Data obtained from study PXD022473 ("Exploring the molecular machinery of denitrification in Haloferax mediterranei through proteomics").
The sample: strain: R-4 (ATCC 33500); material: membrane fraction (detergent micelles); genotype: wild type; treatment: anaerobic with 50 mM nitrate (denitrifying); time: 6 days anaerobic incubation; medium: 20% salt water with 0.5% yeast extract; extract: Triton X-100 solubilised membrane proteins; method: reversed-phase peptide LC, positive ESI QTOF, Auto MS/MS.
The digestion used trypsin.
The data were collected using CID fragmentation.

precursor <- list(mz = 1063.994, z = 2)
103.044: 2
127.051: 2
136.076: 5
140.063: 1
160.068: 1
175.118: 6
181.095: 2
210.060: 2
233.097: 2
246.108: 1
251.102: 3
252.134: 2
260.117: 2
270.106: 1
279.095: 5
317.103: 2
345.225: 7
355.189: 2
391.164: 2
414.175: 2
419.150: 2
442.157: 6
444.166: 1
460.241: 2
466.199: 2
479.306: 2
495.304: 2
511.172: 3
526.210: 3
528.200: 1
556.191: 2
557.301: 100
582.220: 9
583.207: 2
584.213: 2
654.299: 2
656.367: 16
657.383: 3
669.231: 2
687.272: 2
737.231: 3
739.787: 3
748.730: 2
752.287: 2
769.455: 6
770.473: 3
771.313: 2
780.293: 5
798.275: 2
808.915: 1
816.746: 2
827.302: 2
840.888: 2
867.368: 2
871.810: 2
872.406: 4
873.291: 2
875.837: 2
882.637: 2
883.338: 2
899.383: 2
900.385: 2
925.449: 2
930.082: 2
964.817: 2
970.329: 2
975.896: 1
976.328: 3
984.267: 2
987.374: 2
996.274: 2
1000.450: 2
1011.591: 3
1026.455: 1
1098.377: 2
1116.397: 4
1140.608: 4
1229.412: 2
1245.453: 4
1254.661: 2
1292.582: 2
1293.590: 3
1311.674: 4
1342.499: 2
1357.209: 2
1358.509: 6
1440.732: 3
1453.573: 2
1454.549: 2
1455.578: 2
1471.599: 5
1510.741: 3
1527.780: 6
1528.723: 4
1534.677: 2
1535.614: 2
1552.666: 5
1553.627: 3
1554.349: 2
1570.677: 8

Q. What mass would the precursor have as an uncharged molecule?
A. It comes to 2125.973 Da, via (m/z − 1.00728) × 2.

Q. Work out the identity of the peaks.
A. [(175.118, "y1 +R"), (345.225, "y3 +GL"), (460.241, "y4 +D"), (557.301, "y5 +P"), (656.367, "y6 +V"), (769.455, "y7 +L"), (1011.591, "y9 +EI"), (1140.608, "y10 +E"), (1254.661, "y11 +N"), (1311.674, "y12 +G"), (1440.732, "y13 +E"), (1527.780, "y14 +S"), (279.095, "b2 +DY"), (442.157, "b3 +Y"), (687.272, "b6 +SAS"), (987.374, "b9 +EGN"), (1116.397, "b10 +E"), (1245.453, "b11 +E"), (1358.509, "b12 +I"), (1471.599, "b13 +L"), (1570.677, "b14 +V"), (1510.741, "y14-NH3"), (511.172, "b4-H2O"), (582.220, "b5-H2O"), (798.275, "b7-H2O"), (970.329, "b9-NH3"), (1098.377, "b10-H2O"), (1552.666, "b14-H2O"), (1553.627, "b14-NH3"), (251.102, "a2"), (246.108, "int(SAS)"), (270.106, "int(PDG)"), (136.076, "immonium Y")]

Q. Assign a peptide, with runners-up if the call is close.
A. DYYSASEGNEEILVPDGLR - very high, 99%

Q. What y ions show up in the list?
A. y1, y3, y4, y5, y6, y7, y9, y10, y11, y12, y13 and y14.

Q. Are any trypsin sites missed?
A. Zero missed sites.

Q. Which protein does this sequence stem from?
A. ABC-type branched-chain amino acid transport systems, substrate-binding protein (livJ, I3R8C2), residues 58 to 76; the same sequence is also encoded elsewhere (other genes: 1).